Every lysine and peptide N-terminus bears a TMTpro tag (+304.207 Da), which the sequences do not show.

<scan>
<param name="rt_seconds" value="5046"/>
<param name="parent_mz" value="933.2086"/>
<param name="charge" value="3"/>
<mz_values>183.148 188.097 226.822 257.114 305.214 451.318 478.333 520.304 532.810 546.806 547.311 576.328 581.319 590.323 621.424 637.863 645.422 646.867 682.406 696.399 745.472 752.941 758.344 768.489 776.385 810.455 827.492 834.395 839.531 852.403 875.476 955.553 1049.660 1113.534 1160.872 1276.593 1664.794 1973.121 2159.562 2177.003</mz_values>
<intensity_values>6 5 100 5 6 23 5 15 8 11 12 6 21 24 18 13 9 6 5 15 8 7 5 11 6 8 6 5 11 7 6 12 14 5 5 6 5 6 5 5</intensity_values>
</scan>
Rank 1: SQPPLQHSIVLDEPIAFGIK
Est. probability: 99%
Molecular formula: C117[13C]14H211N27[15N]4O35
Intensity explained: 51%
Backbone bonds with an ion: 14 of 19
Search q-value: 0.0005
From protein: Uncharacterized protein (Bd2922, Q6MJ61)
Species: Bdellovibrio bacteriovorus
Assignments:
- 451.318: y1
- 621.424: y3
- 768.489: y4
- 839.531: y5
- 1049.660: y7
- 520.304: b2
- 827.492: b5
- 955.553: b6
- 546.806: b7(2+)
- 590.323: b8(2+)
- 646.867: b9(2+)
- 696.399: b10(2+)
- 752.941: b11(2+)
- 810.455: b12(2+)
- 581.319: b8-18(2+)
- 637.863: b9-18(2+)
- 305.214: whole tag
- 547.311: b7(2+) isotope

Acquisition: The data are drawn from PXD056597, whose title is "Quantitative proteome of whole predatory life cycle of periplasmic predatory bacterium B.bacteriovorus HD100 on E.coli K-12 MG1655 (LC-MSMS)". The sample material stems from Bdellovibrio bacteriovorus HD100. Recorded for this sample: strain: HD100 and K-12 MG1655; material: cell pellet; genotype: wild type; medium: Ca/HEPES buffer. The digest was prepared with trypsin. The peptides were measured on Orbitrap Fusion Lumos.